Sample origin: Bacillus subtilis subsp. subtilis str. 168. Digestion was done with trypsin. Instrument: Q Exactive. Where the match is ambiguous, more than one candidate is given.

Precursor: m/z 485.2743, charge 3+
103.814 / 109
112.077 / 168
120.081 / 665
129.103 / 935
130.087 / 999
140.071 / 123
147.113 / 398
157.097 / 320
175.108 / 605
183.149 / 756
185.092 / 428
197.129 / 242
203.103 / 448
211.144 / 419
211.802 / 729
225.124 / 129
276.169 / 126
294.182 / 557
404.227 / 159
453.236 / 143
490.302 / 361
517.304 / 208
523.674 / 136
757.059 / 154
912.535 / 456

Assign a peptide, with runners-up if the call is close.
TTEPLFFKPVFK
ID confidence: secure
Alternative assignments: none found

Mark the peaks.
y1-NH3 130.087
y1-H2O 129.103
internal-PL-CO 183.149
imm(F) 120.081
a2 175.108
y2 294.182
y7 912.535
b2 203.103
b2-H2O 185.092
internal-PL 211.144
y1 147.113
y4 490.302
y3++ 197.129
y2-H2O 276.169

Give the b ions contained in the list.
b2.

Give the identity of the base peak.
The peak at m/z 130.087 is assigned to y1-NH3, which represents the last residue (K), charge 1+ after loss of ammonia.

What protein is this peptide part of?
Mannose-6-phosphate isomerase ManA (manA, O31646), residues 2 to 13.